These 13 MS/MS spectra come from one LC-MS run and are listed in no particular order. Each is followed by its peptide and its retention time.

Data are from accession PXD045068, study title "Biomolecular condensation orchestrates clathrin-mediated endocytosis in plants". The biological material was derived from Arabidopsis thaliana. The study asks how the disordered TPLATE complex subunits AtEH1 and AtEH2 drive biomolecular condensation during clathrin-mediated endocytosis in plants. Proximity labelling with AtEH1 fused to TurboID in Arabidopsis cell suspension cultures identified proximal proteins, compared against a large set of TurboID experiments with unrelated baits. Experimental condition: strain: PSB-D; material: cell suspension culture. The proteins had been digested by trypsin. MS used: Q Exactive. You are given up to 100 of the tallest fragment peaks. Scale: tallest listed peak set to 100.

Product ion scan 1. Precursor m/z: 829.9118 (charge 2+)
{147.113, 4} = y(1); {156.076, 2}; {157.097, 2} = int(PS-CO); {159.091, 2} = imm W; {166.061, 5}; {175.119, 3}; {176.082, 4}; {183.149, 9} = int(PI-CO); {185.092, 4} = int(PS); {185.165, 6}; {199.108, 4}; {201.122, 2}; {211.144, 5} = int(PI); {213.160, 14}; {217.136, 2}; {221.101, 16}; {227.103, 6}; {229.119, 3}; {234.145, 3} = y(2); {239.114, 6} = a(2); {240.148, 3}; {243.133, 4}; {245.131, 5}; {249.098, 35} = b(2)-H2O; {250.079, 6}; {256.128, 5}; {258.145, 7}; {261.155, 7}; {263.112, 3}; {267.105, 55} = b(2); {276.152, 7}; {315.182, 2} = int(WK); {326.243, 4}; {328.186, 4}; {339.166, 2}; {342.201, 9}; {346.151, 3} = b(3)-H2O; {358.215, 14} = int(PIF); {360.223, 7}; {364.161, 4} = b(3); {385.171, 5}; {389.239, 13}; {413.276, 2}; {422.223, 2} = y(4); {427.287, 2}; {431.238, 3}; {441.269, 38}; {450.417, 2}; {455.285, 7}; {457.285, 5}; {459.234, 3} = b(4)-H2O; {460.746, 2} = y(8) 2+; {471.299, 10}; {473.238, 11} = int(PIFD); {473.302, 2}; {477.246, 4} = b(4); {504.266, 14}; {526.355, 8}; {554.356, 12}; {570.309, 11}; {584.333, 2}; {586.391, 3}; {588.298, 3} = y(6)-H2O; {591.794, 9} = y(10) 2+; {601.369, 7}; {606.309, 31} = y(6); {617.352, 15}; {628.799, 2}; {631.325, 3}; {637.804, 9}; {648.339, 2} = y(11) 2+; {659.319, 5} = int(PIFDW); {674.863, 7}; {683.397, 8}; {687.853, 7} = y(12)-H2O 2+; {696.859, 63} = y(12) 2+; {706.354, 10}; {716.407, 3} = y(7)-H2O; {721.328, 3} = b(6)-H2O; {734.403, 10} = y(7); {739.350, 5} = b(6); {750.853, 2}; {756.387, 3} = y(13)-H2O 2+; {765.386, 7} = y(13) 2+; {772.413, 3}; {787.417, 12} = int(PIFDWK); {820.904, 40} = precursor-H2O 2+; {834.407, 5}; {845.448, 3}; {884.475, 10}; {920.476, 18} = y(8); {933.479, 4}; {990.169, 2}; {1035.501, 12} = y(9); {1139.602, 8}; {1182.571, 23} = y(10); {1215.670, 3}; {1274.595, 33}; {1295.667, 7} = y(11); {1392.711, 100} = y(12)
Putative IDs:
#1 EHPIFDWKPSSTSK	99%
Eluted at 28.5 min

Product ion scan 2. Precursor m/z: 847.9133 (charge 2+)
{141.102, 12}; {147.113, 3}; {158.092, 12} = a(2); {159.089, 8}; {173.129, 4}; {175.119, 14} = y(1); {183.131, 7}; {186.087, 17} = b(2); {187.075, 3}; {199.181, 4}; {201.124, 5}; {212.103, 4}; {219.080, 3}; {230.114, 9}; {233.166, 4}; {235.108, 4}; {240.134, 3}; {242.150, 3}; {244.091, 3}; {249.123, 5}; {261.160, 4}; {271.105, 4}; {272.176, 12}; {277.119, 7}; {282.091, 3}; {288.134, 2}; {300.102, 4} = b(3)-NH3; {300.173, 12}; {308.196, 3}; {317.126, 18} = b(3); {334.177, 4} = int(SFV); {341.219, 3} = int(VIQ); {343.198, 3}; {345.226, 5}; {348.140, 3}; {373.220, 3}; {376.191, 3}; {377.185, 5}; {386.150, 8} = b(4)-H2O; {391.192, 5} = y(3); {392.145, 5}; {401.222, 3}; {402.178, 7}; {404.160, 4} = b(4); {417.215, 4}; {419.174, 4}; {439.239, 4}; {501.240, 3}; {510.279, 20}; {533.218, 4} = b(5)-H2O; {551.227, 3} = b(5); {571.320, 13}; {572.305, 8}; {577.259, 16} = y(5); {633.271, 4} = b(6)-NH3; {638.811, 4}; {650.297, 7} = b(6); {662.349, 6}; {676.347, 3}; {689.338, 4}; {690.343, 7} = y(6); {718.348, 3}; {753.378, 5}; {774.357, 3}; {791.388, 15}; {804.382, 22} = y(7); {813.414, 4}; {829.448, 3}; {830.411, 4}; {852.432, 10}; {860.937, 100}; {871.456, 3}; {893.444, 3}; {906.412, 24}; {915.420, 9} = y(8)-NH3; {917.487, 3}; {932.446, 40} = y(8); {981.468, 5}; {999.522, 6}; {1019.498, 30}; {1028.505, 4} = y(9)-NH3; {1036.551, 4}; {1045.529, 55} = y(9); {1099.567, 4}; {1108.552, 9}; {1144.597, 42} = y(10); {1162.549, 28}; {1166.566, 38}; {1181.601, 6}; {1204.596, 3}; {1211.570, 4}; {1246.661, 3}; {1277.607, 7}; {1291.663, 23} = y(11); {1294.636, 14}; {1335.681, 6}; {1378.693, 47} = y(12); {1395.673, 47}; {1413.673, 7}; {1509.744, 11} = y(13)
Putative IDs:
#1 NAMSFVIQNLGETDR	99%
Probably co-isolated: FEDQEGLPPIMTSLEVQDHPTR, charge 3, m/z 847.08; its peaks: b(2) 277.119, y(3) 373.220, b(3) 392.145, y(4) 510.279, y(7) 852.432, y(12) 1413.673
Eluted at 41.1 min

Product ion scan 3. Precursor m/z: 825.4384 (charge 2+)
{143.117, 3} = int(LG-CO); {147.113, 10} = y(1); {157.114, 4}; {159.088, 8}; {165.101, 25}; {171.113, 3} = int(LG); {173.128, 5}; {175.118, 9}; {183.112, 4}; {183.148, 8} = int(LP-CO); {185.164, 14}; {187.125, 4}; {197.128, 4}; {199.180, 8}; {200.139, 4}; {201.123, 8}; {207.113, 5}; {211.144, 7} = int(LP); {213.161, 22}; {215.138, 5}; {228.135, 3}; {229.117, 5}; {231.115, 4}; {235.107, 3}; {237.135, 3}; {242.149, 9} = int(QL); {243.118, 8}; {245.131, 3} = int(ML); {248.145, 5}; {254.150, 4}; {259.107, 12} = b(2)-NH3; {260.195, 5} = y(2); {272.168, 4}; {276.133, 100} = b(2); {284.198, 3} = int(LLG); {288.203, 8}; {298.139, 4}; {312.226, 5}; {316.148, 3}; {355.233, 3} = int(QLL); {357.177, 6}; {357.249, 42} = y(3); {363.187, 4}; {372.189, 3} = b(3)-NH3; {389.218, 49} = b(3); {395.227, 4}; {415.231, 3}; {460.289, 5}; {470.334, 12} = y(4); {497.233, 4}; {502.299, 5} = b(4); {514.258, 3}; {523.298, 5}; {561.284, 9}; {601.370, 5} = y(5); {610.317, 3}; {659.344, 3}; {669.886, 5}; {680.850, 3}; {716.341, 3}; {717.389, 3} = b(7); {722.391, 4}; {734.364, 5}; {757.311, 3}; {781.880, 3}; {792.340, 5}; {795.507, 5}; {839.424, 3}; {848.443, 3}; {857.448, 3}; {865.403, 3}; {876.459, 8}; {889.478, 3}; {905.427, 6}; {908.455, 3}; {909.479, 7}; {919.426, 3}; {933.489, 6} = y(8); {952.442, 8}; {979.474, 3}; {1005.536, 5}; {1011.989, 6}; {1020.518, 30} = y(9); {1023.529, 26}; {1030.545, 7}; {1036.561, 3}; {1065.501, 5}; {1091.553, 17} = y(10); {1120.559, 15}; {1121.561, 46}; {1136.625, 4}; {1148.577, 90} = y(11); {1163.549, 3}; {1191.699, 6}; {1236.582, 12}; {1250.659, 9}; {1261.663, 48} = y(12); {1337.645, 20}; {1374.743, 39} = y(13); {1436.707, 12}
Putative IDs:
#1 FQLLGASNSMMLPLK	99%
Eluted at 43.7 min

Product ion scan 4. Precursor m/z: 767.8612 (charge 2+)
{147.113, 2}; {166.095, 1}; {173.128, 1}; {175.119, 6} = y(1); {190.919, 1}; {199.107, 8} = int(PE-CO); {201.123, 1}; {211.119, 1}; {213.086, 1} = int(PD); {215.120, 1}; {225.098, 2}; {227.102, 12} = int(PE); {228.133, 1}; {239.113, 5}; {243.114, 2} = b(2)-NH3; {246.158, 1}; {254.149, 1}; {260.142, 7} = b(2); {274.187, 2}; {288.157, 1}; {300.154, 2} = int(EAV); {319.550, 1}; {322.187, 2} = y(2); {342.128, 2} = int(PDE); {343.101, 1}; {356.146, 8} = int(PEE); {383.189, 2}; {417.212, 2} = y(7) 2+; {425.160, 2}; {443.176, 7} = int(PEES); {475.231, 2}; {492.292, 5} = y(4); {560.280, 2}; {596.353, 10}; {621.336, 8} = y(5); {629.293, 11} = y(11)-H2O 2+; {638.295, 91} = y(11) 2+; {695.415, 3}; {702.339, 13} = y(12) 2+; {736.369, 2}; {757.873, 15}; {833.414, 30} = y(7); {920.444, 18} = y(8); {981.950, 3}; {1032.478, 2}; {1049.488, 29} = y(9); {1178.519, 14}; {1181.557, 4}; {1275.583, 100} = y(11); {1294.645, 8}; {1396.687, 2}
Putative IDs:
#1 MKPEESPDEAVFR	99%
Eluted at 26.1 min

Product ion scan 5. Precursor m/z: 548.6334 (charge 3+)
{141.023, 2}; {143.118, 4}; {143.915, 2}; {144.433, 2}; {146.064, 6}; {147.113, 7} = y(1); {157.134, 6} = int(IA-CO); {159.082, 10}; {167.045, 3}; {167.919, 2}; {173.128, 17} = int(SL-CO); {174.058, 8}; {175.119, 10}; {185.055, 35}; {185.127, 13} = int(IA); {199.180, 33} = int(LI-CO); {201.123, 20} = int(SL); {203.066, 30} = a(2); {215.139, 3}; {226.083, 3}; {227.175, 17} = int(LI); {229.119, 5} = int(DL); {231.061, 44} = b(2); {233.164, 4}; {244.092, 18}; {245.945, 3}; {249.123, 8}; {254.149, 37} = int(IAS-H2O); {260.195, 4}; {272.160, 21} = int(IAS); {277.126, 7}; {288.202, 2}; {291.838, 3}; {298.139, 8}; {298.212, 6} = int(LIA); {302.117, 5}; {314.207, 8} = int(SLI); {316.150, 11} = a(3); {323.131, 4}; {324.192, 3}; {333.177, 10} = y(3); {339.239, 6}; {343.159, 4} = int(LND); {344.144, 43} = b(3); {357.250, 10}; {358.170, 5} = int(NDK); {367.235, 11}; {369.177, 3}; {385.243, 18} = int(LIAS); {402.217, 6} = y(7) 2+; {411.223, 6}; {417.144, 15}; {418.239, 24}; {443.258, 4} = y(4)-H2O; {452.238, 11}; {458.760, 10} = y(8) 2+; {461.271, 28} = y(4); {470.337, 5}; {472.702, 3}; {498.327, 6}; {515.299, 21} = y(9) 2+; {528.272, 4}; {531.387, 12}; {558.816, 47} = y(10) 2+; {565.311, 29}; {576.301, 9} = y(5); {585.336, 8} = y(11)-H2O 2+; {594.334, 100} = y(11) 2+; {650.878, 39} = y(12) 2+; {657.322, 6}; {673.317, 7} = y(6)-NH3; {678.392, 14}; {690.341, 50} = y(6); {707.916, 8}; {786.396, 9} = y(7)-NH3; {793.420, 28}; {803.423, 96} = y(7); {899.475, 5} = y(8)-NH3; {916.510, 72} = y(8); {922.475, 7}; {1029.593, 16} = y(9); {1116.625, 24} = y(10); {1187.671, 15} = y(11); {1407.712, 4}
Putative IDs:
#1 DDLIASLILNDKGEK	99%
Eluted at 41.5 min

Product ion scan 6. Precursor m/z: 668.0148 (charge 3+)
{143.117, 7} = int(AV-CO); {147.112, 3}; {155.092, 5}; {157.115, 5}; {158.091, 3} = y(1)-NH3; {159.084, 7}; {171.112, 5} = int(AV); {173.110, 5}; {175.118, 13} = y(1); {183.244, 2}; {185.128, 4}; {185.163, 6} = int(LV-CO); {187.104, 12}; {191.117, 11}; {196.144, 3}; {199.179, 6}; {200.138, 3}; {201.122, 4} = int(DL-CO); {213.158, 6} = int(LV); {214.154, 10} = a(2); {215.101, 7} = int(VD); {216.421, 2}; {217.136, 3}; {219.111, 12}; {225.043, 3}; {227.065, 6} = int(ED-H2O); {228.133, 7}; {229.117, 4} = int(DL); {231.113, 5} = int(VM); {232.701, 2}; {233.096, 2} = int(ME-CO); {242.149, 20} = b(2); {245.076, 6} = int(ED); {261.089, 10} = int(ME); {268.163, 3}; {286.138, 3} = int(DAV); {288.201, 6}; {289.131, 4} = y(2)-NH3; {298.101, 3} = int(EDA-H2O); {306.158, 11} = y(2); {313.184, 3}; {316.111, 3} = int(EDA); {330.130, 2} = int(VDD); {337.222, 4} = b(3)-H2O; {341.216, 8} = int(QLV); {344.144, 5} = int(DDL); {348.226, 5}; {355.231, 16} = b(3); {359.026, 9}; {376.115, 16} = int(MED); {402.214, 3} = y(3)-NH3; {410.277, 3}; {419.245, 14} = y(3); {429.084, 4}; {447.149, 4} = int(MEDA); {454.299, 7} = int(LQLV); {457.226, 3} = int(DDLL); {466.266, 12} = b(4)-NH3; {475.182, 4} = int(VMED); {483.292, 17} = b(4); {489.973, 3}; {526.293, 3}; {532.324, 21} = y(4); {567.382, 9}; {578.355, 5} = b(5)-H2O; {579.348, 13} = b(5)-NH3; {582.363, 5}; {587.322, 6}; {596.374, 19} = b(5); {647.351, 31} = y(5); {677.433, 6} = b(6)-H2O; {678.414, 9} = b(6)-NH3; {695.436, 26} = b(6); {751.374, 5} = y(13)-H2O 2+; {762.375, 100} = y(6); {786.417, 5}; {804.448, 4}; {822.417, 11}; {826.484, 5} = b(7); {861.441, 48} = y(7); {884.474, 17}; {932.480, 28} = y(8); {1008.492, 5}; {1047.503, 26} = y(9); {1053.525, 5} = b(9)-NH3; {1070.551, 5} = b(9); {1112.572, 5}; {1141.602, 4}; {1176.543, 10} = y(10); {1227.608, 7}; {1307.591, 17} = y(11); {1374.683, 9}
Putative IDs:
#1 QILQLVMEDAVDDLLMR	99%
Eluted at 52.5 min

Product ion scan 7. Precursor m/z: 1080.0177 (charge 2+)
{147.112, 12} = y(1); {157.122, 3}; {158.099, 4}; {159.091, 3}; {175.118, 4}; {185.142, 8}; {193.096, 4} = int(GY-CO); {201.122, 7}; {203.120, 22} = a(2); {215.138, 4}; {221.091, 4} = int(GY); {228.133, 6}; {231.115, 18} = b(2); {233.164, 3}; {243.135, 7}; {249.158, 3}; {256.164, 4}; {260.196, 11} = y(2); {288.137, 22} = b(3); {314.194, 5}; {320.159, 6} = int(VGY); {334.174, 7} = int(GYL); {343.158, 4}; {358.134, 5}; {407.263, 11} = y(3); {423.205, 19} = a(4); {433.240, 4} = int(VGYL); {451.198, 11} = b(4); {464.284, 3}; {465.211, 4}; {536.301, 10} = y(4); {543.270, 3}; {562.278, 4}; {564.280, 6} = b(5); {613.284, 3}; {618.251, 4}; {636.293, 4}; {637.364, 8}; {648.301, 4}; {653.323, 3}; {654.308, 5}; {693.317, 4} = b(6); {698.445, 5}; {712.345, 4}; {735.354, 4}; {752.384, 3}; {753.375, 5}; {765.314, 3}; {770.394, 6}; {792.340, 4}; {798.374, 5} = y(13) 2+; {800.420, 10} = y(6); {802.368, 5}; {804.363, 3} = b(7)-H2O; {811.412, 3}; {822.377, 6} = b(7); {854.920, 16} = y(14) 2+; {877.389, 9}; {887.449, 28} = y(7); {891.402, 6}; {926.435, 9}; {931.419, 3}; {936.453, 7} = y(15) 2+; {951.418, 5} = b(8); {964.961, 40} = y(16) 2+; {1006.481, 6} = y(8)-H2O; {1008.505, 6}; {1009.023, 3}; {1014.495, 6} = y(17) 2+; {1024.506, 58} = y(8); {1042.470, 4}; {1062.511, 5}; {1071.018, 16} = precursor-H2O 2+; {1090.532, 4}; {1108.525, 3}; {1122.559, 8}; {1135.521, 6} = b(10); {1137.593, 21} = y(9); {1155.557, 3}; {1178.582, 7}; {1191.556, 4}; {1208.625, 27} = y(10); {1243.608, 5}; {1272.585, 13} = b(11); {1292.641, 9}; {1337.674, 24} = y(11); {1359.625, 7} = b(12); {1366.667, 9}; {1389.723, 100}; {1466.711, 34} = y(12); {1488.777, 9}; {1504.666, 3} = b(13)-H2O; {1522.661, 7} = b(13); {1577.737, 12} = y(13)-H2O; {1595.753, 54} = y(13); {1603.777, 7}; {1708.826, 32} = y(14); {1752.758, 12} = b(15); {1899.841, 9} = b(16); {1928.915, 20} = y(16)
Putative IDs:
#1 MVGYLEEEAIHSYTEFLK	99%
Eluted at 45.3 min

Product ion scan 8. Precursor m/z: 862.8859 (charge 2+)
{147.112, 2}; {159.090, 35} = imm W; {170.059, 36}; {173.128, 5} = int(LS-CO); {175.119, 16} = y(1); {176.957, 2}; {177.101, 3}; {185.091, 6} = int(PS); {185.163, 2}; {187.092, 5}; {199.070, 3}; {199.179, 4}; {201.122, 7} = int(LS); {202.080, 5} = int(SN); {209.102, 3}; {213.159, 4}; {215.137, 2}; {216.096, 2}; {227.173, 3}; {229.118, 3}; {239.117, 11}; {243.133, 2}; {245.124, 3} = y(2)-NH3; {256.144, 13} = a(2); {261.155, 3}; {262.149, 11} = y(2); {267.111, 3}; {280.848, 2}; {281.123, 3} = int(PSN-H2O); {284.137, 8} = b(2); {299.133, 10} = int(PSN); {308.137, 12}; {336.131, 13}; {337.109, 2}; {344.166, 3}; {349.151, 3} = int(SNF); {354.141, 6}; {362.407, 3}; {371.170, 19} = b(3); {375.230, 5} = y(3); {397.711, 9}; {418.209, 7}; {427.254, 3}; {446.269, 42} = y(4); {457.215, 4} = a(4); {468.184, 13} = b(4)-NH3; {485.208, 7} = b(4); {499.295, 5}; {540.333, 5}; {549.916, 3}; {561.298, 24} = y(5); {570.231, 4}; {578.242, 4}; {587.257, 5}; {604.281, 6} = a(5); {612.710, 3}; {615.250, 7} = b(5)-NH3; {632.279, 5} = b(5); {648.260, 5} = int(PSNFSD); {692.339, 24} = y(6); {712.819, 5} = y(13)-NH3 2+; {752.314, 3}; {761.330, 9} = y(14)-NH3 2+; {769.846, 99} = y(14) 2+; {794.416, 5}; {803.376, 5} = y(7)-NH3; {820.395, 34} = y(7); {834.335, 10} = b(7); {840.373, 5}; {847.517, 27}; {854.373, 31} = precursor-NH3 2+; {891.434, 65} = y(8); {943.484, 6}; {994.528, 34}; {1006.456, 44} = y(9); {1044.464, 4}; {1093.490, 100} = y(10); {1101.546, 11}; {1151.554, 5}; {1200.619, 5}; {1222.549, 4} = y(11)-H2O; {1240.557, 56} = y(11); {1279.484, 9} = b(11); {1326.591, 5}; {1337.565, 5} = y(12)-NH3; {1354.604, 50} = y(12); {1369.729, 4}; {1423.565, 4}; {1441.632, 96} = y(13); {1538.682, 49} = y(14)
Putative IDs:
#1 WPSNFSDAQMDALSR	99%
Eluted at 36.6 min

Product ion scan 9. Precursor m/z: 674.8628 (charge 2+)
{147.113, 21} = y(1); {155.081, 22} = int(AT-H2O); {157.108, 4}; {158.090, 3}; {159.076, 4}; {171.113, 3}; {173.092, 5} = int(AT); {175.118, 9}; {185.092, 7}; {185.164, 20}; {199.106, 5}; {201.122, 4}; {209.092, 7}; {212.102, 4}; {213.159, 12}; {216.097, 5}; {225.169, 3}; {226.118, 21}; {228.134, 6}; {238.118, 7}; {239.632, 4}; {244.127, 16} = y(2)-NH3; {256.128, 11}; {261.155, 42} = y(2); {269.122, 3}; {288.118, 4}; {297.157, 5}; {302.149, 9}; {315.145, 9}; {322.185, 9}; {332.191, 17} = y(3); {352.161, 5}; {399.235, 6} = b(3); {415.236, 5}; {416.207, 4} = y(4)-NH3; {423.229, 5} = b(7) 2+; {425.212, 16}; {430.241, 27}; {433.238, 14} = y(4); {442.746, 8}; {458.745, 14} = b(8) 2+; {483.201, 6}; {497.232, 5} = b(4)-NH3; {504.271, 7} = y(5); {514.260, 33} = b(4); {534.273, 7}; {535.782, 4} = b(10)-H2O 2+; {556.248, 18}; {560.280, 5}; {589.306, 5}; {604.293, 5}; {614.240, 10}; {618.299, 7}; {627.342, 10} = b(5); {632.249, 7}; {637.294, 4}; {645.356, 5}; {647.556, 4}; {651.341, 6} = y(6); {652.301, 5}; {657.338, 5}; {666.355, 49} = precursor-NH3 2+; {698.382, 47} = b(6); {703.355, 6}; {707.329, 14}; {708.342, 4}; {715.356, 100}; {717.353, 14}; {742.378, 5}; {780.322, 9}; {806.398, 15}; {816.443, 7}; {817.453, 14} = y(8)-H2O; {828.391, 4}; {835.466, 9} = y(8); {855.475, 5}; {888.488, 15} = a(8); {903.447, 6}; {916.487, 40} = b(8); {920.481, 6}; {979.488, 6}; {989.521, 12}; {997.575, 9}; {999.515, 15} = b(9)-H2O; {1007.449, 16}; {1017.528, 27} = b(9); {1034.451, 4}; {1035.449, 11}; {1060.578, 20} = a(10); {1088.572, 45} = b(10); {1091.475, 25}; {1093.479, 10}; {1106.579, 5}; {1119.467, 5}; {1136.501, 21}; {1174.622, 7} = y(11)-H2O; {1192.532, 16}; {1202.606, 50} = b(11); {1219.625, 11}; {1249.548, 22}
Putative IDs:
#1 RIEDLAFATANK	99%
Eluted at 28.4 min

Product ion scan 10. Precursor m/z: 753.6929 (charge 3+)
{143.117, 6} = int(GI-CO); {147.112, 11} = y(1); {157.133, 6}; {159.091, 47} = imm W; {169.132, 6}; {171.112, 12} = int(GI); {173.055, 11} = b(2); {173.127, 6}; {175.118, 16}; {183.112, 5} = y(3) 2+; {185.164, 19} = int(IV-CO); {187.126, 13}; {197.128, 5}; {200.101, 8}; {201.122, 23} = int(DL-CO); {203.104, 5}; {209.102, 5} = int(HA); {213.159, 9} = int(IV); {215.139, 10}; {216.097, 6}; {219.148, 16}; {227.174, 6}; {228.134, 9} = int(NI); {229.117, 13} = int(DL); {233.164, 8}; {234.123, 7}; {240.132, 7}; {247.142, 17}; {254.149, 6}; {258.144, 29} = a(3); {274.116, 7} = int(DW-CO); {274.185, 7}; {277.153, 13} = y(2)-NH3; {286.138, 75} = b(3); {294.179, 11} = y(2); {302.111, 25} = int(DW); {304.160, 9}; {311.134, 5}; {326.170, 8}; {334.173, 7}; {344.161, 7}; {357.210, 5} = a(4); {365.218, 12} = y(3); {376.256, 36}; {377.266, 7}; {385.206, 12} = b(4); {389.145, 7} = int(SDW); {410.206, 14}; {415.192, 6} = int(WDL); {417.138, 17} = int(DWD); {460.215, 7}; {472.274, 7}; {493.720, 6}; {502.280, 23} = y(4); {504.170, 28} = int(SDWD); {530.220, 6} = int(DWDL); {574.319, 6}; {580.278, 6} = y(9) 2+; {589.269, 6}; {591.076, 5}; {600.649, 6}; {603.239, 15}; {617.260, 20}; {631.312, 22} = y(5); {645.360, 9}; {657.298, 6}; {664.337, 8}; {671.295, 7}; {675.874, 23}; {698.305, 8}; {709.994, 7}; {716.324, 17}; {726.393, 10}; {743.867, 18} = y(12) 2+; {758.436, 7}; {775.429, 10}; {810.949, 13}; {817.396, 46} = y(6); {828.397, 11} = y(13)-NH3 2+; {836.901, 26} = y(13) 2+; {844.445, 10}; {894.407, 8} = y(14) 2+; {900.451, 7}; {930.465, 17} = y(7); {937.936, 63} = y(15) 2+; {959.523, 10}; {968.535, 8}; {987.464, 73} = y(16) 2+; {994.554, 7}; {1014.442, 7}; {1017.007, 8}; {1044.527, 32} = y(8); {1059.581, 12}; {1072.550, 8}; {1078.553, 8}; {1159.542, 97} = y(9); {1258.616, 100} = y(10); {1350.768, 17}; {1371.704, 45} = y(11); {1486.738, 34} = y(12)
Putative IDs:
#1 DGIVSDWDLVDNIWEHAFK	99%
Eluted at 50.7 min

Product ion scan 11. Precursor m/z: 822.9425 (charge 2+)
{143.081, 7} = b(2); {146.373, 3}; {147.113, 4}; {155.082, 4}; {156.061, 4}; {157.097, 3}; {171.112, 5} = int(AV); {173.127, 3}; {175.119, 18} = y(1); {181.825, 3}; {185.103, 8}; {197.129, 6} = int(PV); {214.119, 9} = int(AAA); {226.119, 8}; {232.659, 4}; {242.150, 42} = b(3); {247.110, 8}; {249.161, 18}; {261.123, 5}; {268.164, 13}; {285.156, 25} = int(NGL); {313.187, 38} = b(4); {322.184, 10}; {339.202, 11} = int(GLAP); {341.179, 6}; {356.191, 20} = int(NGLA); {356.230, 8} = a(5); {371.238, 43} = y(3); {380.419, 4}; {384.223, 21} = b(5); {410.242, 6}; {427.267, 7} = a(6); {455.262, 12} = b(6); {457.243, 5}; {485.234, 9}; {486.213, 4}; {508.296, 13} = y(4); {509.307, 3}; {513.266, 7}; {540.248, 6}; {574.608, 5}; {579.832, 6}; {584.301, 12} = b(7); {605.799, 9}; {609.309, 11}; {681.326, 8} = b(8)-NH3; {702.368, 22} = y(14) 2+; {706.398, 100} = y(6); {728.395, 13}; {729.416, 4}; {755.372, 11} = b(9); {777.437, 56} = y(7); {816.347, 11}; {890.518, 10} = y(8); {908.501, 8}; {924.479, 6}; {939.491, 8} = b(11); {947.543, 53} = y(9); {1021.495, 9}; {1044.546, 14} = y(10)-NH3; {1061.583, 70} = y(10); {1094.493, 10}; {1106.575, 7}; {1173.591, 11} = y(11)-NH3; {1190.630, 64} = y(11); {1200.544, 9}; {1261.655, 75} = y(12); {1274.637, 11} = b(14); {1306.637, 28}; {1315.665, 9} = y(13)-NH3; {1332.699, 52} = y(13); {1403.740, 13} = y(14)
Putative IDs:
#1 AAVAAAENGLAPTHPVR	99%
Eluted at 24.9 min

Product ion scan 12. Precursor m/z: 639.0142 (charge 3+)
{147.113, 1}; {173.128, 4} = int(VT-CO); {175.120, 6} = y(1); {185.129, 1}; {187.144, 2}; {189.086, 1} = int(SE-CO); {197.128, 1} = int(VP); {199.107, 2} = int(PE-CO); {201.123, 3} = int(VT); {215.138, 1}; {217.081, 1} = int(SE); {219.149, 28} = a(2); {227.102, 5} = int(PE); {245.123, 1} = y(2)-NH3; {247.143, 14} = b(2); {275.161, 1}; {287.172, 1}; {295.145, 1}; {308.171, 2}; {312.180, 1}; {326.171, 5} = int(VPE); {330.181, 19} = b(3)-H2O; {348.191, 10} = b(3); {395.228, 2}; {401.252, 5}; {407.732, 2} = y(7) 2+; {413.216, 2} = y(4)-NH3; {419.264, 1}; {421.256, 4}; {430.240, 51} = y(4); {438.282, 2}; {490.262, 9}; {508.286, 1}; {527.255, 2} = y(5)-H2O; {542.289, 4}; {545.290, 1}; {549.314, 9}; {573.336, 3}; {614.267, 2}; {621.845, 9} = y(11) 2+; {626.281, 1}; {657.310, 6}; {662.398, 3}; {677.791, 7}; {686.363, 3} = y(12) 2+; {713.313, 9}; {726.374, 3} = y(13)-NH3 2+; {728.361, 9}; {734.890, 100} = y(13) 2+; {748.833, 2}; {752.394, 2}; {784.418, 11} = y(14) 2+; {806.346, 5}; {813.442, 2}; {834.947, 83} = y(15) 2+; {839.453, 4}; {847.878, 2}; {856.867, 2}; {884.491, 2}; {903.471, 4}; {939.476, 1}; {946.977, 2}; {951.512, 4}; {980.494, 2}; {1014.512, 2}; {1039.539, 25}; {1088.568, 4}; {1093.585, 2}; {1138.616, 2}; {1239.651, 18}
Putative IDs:
#1 FVTVPEVLSEIRDPASR	99%
Eluted at 44.1 min

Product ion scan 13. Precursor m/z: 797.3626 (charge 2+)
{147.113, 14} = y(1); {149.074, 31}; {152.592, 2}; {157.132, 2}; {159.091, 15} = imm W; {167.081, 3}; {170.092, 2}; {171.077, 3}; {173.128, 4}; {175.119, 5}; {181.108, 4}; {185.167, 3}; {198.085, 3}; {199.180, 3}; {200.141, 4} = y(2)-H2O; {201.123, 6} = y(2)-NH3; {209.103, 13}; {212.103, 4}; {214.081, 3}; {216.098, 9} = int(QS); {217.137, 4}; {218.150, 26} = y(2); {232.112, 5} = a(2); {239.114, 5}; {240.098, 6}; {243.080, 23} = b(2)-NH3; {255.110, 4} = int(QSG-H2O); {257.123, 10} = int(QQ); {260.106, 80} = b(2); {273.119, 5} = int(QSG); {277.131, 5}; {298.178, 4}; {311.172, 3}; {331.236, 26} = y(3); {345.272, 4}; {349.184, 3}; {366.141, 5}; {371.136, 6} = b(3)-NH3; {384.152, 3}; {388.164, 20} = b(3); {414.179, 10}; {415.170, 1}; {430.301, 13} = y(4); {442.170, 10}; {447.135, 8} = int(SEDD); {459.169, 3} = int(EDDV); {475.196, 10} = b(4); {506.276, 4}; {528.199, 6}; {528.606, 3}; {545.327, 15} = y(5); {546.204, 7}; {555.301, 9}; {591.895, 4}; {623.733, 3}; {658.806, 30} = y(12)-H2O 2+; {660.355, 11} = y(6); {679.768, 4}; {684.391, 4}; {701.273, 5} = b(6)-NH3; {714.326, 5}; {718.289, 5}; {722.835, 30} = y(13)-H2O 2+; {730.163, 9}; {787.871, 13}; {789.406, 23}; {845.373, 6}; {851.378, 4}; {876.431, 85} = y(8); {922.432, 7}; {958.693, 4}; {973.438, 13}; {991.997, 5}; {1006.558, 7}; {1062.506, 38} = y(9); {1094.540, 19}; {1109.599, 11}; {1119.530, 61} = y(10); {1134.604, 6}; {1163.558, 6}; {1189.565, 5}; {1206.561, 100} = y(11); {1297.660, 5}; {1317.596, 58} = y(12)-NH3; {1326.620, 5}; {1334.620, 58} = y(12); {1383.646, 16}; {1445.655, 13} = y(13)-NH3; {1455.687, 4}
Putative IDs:
#1 MQQSGWSEDDVLAK	99%
Eluted at 30.2 min